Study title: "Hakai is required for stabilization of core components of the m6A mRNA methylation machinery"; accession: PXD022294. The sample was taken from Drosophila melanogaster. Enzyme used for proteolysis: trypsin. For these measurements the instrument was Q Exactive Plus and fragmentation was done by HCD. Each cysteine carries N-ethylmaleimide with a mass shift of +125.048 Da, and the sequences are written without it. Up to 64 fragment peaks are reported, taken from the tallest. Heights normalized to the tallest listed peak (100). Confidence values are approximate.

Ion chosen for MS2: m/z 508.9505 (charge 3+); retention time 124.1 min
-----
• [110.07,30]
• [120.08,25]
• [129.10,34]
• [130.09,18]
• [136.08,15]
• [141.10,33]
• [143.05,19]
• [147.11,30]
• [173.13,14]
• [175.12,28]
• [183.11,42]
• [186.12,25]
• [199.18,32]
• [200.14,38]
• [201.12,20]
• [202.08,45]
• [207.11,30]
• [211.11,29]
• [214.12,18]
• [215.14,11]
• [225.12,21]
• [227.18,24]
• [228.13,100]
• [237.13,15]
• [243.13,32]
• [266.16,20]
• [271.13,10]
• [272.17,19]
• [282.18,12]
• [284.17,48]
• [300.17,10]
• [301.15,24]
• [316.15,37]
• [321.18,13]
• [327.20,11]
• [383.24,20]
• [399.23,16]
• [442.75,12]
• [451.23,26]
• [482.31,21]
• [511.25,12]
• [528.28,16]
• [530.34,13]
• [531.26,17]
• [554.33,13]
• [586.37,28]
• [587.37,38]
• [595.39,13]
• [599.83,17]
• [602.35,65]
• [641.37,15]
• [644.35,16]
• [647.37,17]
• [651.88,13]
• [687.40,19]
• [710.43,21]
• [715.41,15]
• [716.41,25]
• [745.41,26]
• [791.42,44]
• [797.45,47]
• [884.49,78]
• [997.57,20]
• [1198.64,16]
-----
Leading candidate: LNVSNISSDIVVHK
Conf.: 99%
Other candidates: none
PTMs: none
Elemental formula: C66H113N19O22
Theoretical neutral mass: 1523.8308 Da
Precursor error: -0.7 ppm
Intensity explained: 46%
Bonds covered: 11 of 13
Source protein: GST-containing FLYWCH zinc-finger protein (gfzf, Q6NP69)
Protein's organism: Drosophila melanogaster
Residues whose order the peaks leave open: L1-N2, S4-N5
Peak annotations:
-----
• [110.07,30] imm(H)
• [120.08,25] unknown
• [129.10,34] y_1-H2O
• [130.09,18] y_1-NH3
• [136.08,15] unknown
• [141.10,33] unknown
• [143.05,19] unknown
• [147.11,30] y_1
• [173.13,14] unknown
• [175.12,28] unknown
• [183.11,42] unknown
• [186.12,25] unknown
• [199.18,32] unknown
• [200.14,38] a_2
• [201.12,20] unknown
• [202.08,45] unknown
• [207.11,30] unknown
• [211.11,29] b_2-NH3
• [214.12,18] unknown
• [215.14,11] unknown
• [225.12,21] unknown
• [227.18,24] unknown
• [228.13,100] b_2
• [237.13,15] unknown
• [243.13,32] unknown
• [266.16,20] y_2-H2O
• [271.13,10] unknown
• [272.17,19] unknown
• [282.18,12] unknown
• [284.17,48] y_2
• [300.17,10] unknown
• [301.15,24] int NVS
• [316.15,37] int SDI
• [321.18,13] unknown
• [327.20,11] b_3
• [383.24,20] y_3
• [399.23,16] y_7^2
• [442.75,12] y_8^2
• [451.23,26] unknown
• [482.31,21] y_4
• [511.25,12] b_5-NH3
• [528.28,16] b_5
• [530.34,13] unknown
• [531.26,17] unknown
• [554.33,13] unknown
• [586.37,28] unknown
• [587.37,38] unknown
• [595.39,13] y_5
• [599.83,17] y_11^2
• [602.35,65] unknown
• [641.37,15] b_6
• [644.35,16] unknown
• [647.37,17] unknown
• [651.88,13] unknown
• [687.40,19] unknown
• [710.43,21] y_6
• [715.41,15] unknown
• [716.41,25] unknown
• [745.41,26] unknown
• [791.42,44] unknown
• [797.45,47] y_7
• [884.49,78] y_8
• [997.57,20] y_9
• [1198.64,16] y_11
-----